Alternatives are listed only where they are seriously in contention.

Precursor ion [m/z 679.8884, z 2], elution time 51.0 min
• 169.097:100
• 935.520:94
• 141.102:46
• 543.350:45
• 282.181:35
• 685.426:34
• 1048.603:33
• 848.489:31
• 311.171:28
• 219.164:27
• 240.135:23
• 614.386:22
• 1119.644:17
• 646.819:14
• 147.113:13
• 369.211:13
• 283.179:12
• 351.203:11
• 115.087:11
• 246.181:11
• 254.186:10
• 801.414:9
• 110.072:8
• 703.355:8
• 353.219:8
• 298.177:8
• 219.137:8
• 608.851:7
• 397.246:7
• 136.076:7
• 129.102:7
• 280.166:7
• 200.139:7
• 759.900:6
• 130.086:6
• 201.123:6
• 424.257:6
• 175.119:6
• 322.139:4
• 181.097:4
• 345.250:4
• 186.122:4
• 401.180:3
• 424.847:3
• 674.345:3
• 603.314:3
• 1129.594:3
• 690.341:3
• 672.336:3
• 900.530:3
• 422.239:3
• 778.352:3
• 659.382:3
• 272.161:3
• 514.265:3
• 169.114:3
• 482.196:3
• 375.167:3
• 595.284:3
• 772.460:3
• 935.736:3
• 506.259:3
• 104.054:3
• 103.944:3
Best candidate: AAPAISYAAPTVVK
Match probability: 0.99
Mods: none
Chemical formula: C63H103N15O18
Calculated mass: 1357.7606 Da
Error: +1.2 ppm
Bonds covered: 11 of 13
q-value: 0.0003
Neutral mass: 1357.762 Da
Residues the ladder does not order: P10-T11
Explained peaks:
| m/z | ion |
|---|---|
| 115.087 | a2+ |
| 129.102 | y1-H2O+ |
| 130.086 | y1-NH3+ |
| 136.076 | imm Y |
| 141.102 | int AP-CO |
| 147.113 | y1+ |
| 169.097 | int AP |
| 201.123 | int IS |
| 240.135 | b3+ |
| 246.181 | y2+ |
| 272.161 | int AIS |
| 280.166 | int PTV-H2O |
| 282.181 | int PAI |
| 283.179 | a4+ |
| 298.177 | int PTV |
| 311.171 | b4+ |
| 322.139 | int SYA |
| 345.250 | y3+ |
| 353.219 | int APAI |
| 369.211 | int PAIS |
| 397.246 | int PTVV |
| 424.257 | b5+ |
| 543.350 | y5+ |
| 603.314 | int PAISYA |
| 608.851 | y12++ |
| 614.386 | y6+ |
| 674.345 | b7+ |
| 685.426 | y7+ |
| 848.489 | y8+ |
| 935.520 | y9+ |
| 1048.603 | y10+ |
| 1119.644 | y11+ |

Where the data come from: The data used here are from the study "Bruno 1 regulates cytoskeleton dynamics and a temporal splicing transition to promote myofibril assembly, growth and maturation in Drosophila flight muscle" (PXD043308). Sample origin: Drosophila melanogaster. Experimental condition: material: flight muscle. The protein sample was treated with trypsin for digestion. The fragmentation method was HCD, and the measurements were made on Q Exactive HF.